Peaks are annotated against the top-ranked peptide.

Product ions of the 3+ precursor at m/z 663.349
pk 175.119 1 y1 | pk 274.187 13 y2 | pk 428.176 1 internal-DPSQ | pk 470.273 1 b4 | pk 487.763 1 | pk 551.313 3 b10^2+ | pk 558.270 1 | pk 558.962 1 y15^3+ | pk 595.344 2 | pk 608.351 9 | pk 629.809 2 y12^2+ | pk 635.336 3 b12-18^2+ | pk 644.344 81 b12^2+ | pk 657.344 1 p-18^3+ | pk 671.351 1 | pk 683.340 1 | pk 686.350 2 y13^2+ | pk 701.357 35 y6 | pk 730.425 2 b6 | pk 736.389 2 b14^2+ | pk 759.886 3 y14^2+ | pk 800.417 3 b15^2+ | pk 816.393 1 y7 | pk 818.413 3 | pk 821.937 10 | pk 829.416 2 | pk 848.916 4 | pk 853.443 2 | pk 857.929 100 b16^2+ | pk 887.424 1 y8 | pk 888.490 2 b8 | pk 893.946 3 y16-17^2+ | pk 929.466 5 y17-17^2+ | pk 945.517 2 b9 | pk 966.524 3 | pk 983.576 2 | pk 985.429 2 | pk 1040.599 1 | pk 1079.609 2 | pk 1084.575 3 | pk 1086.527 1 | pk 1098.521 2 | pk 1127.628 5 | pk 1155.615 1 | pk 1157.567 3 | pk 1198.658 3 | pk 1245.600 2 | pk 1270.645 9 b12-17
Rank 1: LAERFLSAGRADPSQDVR
Confidence: firm
Elemental formula: C84H138N28O28
Intensity explained: 81%
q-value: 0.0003
Protein match: Collagen alpha-1(VI) chain (Col6a1, Q04857)
Protein's organism: Mus musculus
Measured neutral mass: 1987.025 Da
Order not shown by the fragments: L1-E3, S7-A8, P13-S14

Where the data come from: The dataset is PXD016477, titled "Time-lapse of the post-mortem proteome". Taxon: Mus musculus. Sample details: strain: CBB6F1; material: mandible (dentary); genotype: wild type; treatment: post-mortem at 21 °C; time: 24 h post-mortem. The proteins had been digested by trypsin. Instrument of acquisition: Q Exactive.